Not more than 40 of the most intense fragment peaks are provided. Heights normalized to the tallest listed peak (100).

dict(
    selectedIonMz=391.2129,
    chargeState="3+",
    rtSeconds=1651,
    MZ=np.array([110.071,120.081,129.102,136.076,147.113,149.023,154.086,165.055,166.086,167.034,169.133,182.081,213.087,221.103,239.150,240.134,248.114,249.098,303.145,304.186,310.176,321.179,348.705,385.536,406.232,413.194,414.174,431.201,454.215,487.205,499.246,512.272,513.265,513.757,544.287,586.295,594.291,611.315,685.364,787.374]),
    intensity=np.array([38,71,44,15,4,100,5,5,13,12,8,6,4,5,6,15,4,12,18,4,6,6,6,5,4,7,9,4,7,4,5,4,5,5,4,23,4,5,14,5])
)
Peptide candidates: {"KQKENIQHF": "secure"}
PTMs: none | Monoisotopic mass: 1170.6146 Da | Share of listed intensity explained: 40% | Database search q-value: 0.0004 | Protein match: Serine/threonine-protein kinase TAO1 (TAOK1, Q7L7X3) | Location: 587-595 | Neutral mass: 1170.617 Da
Peak identities: 110.071 [imm. H], 120.081 [b2-H2O++], 166.086 [y1], 239.150 [b2-H2O], 240.134 [b2-NH3], 303.145 [y2], 385.536 [parent-NH3+++], 413.194 [y3-H2O], 414.174 [y3-NH3], 431.201 [y3], 513.265 [y8-H2O++], 513.757 [y8-NH3++], 544.287 [y4], 611.315 [b5-NH3], 787.374 [y6]

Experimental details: Sample organism: Homo sapiens. Conditions of this sample: extract: HLA-I bound peptides (immunoprecipitation). Prep note: protease digestion skipped. MS instrument: Orbitrap Fusion Lumos | fragmentation: HCD.